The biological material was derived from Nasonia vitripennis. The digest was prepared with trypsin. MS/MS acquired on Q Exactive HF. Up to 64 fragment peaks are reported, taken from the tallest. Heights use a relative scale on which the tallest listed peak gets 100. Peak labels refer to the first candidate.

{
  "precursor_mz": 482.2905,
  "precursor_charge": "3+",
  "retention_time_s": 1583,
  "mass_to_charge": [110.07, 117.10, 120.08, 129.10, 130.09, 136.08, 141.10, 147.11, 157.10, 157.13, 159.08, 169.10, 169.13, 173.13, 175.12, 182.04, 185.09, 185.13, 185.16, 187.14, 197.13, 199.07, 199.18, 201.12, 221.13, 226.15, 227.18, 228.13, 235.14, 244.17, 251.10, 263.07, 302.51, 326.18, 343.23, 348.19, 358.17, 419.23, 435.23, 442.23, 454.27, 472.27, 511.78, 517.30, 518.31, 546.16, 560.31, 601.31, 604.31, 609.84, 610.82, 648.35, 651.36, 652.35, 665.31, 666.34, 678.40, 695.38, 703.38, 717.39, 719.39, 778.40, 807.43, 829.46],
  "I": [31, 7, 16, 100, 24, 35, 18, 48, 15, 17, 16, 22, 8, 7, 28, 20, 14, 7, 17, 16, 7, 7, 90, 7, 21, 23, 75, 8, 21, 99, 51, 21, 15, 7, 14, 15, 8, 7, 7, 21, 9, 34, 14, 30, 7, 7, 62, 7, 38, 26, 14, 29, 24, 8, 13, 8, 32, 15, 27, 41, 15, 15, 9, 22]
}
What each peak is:
y1	147.11
y2	244.17
y6	678.40
y7	807.43
y9++	511.78
y10++	560.31
y11++	609.84
b2	227.18
y1-H2O	129.10
y1-NH3	130.09
y2-H2O	226.15
a2	199.18
internal PTVH	435.23
internal PSKE	442.23
immonium H	110.07
Best match: LLVPSKEPTVHPK
Conf.: 98%
Elemental formula: C67H113N17O18
Monoisotopic mass: 1443.8449 Da
Explained intensity: 44%
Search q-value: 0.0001
Order taken from the database: S5-K6, P8-H11